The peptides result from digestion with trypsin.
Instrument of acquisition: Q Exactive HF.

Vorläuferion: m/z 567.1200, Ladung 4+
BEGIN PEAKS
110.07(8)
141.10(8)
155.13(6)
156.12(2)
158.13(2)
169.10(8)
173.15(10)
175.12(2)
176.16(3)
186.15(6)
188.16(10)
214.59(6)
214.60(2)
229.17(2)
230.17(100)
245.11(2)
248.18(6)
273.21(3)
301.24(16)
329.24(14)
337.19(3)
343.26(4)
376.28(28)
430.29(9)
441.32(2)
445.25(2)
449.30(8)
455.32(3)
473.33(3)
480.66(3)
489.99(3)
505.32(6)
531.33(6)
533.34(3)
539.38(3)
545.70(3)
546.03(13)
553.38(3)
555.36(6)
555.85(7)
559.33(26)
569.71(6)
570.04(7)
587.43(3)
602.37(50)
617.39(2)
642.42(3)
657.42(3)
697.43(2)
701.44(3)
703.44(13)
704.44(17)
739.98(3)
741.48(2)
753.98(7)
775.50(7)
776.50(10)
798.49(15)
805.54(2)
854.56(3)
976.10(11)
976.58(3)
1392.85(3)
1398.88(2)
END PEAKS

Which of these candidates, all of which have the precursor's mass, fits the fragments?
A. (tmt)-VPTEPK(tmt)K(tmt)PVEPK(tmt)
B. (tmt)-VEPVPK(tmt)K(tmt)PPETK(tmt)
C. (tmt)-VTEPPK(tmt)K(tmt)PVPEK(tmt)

It is C, (tmt)-VTEPPK(tmt)K(tmt)PVPEK(tmt).

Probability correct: 90%
Fragment matches:
ion	m/z
y1+	376.28
y2+	505.32
y3+	602.37
y4+	701.44
y5+	798.49
y8++	805.54
y9+++	569.71
b1+	329.24
b2+	430.29
b3+	559.33
b6++	555.85
b7+++	489.99
b9+++	555.36
a1+	301.24
a3+	531.33
whole tag	230.17
y9+++ 13C	570.04